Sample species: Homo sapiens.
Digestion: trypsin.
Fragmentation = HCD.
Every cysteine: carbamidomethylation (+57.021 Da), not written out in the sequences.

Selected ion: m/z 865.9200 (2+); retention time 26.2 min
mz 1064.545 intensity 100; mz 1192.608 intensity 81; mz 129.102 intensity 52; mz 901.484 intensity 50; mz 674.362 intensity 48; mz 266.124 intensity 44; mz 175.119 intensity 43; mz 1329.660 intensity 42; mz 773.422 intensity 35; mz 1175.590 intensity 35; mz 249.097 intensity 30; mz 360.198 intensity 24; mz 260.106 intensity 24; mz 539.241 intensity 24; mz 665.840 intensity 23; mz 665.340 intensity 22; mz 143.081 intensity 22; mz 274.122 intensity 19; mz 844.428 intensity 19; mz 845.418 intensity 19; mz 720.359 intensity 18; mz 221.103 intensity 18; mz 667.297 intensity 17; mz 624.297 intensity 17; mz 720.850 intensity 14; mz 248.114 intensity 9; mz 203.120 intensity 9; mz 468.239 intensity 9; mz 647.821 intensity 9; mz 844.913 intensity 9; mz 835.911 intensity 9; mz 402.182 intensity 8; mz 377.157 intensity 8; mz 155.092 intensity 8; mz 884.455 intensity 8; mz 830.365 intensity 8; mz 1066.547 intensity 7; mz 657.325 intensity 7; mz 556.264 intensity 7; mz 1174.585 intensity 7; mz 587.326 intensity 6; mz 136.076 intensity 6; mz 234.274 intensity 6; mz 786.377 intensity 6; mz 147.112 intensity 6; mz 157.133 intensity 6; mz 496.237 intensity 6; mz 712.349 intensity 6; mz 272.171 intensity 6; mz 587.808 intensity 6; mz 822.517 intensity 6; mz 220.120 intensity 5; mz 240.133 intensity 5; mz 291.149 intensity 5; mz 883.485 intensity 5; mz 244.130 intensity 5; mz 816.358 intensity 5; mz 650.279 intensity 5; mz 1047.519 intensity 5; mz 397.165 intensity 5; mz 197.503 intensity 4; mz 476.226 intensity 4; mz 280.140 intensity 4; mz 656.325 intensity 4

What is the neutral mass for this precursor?
1729.825 Da; that is (m/z − 1.00728) times 2.

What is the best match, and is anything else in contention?
[Carbamyl]-VMQHQYQVSNLGQR
Conf.: very high, 99%

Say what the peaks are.
175.12 y1 | 360.20 y3 | 587.33 y5 | 674.36 y6 | 773.42 y7 | 901.48 y8 | 1064.55 y9 | 1192.61 y10 | 1329.66 y11 | 665.34 y11²⁺ | 143.08 b1 | 274.12 b2 | 402.18 b3 | 539.24 b4 | 667.30 b5 | 830.37 b6 | 657.33 y6-NH3 | 883.49 y8-H2O | 884.46 y8-NH3 | 1047.52 y9-NH3 | 1174.59 y10-H2O | 1175.59 y10-NH3 | 587.81 y10-H2O²⁺ | 656.33 y11-H2O²⁺ | 720.36 y12-H2O²⁺ | 720.85 y12-NH3²⁺ | 786.38 y13-NH3²⁺ | 650.28 b5-NH3 | 260.11 MQ internal | 266.12 QH internal | 397.17 MQH internal | 136.08 imm(Y) | 665.84 y11²⁺ isotope

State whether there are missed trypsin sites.
No missed cleavages.

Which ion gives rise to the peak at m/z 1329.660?
The signal at m/z 1329.660 is annotated y11: the last 11 residues (HQYQVSNLGQR), charge 1+.